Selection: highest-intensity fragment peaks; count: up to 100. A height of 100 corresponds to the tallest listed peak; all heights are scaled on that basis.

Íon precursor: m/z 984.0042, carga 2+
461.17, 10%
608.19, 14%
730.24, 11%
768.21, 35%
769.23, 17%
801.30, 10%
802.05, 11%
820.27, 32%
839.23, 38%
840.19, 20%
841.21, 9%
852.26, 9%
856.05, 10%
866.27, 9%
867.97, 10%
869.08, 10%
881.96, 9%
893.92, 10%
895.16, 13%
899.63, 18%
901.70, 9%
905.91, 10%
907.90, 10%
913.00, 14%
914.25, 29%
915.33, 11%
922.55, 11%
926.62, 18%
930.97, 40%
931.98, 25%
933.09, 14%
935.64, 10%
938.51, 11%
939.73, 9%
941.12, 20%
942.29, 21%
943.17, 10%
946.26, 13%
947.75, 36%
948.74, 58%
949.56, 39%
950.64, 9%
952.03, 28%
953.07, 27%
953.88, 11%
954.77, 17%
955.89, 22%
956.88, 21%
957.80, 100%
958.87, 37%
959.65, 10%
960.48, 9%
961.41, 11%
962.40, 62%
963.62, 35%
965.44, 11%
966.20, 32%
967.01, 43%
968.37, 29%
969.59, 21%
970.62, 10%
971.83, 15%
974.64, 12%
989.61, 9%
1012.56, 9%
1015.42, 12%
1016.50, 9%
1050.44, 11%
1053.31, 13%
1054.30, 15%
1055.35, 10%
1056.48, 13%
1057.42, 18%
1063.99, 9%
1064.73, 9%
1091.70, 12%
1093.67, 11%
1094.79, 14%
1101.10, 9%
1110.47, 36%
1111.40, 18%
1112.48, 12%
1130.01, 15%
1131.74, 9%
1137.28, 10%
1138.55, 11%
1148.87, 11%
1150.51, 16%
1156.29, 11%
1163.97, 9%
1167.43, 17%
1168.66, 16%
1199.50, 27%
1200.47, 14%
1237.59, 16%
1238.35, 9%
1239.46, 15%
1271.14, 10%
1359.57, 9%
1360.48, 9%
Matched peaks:
| m/z | ion |
|---|---|
| 839.23 | y7+ |
| 1110.47 | b11-H2O+ |
| 768.21 | y6+ |
| 1199.50 | b12+ |
| 840.19 | y7+ 13C |
| 1111.40 | b11-H2O+ 13C |
| 769.23 | y6+ 13C |
| 1237.59 | y11+ |
| 1200.47 | b12+ 13C |
| 608.19 | y5+ |
| 1053.31 | y9+ |
| 1015.42 | b10+ |
| 730.24 | b7+ |
| 461.17 | y4+ |
| 801.30 | b8+ |
| 1016.50 | b10+ 13C |
| 1360.48 | b13+ 13C |
| 1359.57 | b13+ |
Matches:
* [Carbamidomethyl]-STVNTAVALTLAC[Carbamidomethyl]FGTQR: weak, 40%
Measured neutral mass: 1965.994 Da

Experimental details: The sample was digested using trypsin. MS2 fragmentation method: CID. Fragment masses are of low resolution, good to about 0.5 m/z.